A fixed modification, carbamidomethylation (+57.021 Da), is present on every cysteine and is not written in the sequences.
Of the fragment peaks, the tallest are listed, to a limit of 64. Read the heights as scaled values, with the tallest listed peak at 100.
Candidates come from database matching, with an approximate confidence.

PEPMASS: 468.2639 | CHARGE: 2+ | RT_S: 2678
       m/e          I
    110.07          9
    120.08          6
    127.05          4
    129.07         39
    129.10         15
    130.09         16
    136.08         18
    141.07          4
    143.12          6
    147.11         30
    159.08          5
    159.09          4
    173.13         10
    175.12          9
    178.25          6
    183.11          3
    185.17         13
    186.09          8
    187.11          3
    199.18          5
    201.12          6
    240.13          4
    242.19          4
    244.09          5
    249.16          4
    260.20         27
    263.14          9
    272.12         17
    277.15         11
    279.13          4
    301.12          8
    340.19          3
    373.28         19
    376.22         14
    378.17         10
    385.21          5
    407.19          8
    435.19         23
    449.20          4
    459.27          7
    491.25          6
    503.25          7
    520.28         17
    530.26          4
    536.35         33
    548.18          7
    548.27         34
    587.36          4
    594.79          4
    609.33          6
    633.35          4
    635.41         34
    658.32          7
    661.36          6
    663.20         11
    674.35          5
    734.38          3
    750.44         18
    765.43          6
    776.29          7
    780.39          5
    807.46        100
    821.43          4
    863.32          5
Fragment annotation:
  147.11 y1 +K
  260.20 y2 +I
  373.28 y3 +L
  536.35 y4 +Y
  635.41 y5 +V
  750.44 y6 +D
  807.46 y7 +G
  129.07 b2 +GA
  186.09 b3 +G
  301.12 b4 +D
  129.10 y1-H2O
  130.09 y1-NH3
  242.19 y2-H2O
  658.32 b7-H2O
  244.09 int(AGD)
  249.16 int(YL-CO)
  263.14 int(VY)
  272.12 int(GDV)
  277.15 int(YL)
  376.22 int(VYL)
  378.17 int(DVY)
  435.19 int(GDVY)
  491.25 int(DVYL)
  136.08 Imm-Y
Possible peptides:
- GAGDVYLIK	almost certain, 99%
Mods: none | Molecular formula: C43H70N10O13 | Calculated monoisotopic mass: 934.5124 Da | Explained intensity: 64% | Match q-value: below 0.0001 | Species: Moorella thermoacetica | Order not fixed by the main ion series: G1-A2

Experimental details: Organism of origin: Moorella thermoacetica ATCC 39073. The sample: strain: ATCC 39073. Protein cleavage by trypsin. Acquisition: HCD on Orbitrap Fusion Lumos.